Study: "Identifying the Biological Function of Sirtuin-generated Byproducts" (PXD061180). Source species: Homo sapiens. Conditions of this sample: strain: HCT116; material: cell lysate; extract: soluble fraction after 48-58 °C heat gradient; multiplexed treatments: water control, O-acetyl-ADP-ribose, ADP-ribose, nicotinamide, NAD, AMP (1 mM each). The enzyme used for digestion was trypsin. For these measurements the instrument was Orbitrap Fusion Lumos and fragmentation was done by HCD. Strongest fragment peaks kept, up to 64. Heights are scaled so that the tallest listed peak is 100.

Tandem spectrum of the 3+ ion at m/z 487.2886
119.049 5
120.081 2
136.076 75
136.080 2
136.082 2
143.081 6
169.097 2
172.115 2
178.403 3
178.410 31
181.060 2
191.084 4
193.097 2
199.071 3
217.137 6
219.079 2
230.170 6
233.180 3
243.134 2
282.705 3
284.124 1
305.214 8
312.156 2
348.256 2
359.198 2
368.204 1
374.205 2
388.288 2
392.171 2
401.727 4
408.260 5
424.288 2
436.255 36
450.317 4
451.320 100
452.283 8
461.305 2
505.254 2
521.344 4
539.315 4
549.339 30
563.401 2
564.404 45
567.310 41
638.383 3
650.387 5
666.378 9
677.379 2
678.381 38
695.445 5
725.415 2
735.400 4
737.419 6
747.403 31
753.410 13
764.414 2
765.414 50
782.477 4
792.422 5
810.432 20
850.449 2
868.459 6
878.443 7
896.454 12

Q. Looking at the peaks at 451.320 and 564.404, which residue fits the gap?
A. The residue matching the gap of 113.084 is leucine or isoleucine (L/I), residue mass 113.084.

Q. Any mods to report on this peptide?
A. Yes, it has a TMTpro tag on the N-terminus, oxidation on M5 and a TMTpro tag on K7.

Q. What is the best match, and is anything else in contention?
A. [+304.2071]-MLEAM[+15.9949]IK[+304.2071]
Confidence in the match: 95%

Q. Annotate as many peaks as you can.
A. {"int(AM[+15.9949]-CO)": 191.084, "int(AM[+15.9949])": 219.079, "int(LE)": 243.134, "y2(2+)": 282.705, "whole tag": 305.214, "a1": 408.260, "b1": 436.255, "y1": 451.320, "a2": 521.344, "b2": 549.339, "y2": 564.404, "a3": 650.387, "b3": 678.381, "y4": 782.477, "a5": 868.459, "b5-H2O": 878.443, "b5": 896.454}

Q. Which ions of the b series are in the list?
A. b1, b2, b3 and b5.

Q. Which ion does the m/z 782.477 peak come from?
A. m/z 782.477 corresponds to y4, i.e. the last 4 residues (AMIK), charge 1+.

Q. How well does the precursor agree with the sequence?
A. The calculated value is m/z 487.2885, and the resulting error is +0.3 ppm.